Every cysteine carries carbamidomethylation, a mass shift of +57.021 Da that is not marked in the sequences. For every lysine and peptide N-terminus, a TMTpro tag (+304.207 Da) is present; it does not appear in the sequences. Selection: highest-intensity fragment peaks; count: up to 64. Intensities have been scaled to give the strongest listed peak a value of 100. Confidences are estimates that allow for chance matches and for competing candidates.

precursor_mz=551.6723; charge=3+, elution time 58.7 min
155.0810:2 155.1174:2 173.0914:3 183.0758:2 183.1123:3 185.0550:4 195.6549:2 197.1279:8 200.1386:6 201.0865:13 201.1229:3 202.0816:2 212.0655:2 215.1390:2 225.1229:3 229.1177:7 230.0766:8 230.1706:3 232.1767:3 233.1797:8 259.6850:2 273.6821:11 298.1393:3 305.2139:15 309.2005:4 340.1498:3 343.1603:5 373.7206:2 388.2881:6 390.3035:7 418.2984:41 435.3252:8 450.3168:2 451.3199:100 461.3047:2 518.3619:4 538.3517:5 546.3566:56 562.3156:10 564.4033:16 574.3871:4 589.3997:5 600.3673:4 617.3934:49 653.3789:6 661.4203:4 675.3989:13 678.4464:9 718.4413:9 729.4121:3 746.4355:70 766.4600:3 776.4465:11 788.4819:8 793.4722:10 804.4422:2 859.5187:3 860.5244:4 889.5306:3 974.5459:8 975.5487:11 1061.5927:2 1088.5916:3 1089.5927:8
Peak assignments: 451.3199 y1+; 746.4355 b4+; 546.3566 b2+; 617.3934 b3+; 418.2984 b1+; 564.4033 y2+; 305.2139 tag ion; 201.0865 AE internal; 776.4465 y4-NH3+; 975.5487 b6+ M+1; 793.4722 y4+; 678.4464 y3+; 718.4413 a4+; 230.0766 DN internal; 1089.5927 b7+ M+1; 974.5459 b6+; 229.1177 ID internal; 390.3035 a1+; 343.1603 IDN internal; 589.3997 a3+; 600.3673 b3-NH3+; 860.5244 b5+ M+1; 661.4203 y3-NH3+; 518.3619 a2+; 859.5187 b5+; 201.1229 ID-CO internal; 729.4121 b4-NH3+; 1088.5916 b7+; 889.5306 y5-NH3+; 173.0914 AE-CO internal; 183.0758 AE-H2O internal; 202.0816 DN-CO internal
Proposed peptide: LQAEIDNIK selected as M+1
Certainty: 90%
Mods: only the fixed ones; Chemical formula: C61[13C]14H128N14[15N]4O22; Monoisotopic mass: 1650.9802 Da; Share of listed intensity explained: 77%; Backbone bonds with an ion: 8 of 8
Probable co-eluting peptide: QEIIVLDSK, 3+, precursor 551.67. Ions: 538.3517 y2+; 562.3156 b2+; 653.3789 y3+; 675.3989 b3+; 766.4600 y4+; 788.4819 b4+

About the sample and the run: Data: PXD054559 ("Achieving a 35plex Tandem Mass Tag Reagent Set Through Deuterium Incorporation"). The sample was prepared from Homo sapiens. The peptides result from digestion with trypsin. Fragmented using HCD.